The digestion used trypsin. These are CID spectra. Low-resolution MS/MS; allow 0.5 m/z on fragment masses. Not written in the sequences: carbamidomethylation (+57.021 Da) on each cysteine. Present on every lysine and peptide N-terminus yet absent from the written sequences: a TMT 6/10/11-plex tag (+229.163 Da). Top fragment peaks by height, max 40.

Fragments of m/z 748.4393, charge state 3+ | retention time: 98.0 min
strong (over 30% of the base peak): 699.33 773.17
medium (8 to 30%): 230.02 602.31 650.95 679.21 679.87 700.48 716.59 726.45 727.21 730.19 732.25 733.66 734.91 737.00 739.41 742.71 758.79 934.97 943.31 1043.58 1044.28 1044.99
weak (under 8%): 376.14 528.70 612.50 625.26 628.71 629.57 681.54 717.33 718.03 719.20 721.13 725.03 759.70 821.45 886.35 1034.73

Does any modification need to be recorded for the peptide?
Nope.

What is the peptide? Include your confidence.
VNSVEQGPFKPPEK
Match probability: 0.99
Not ruled out: n/a

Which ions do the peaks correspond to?
m/z 376.14: y1
m/z 528.70: y5^2
m/z 602.31: y3
m/z 650.95: y7^2
m/z 679.87: y8^2
m/z 699.33: y4
m/z 700.48: y4 M+1
m/z 742.71: precursor-H2O^3
m/z 773.17: b10^2
m/z 821.45: b11^2
m/z 886.35: b6
m/z 934.97: b13^2
m/z 943.31: b7

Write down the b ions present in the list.
b6, b7, b10, b11 and b13.

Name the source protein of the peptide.
Guanine nucleotide exchange factor VAV3 (Vav3, Q9R0C8, Mus musculus), residues 565 to 578.

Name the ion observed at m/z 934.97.
The peak at m/z 934.97 is b13^2: the first 13 residues (VNSVEQGPFKPPE), charge 2+.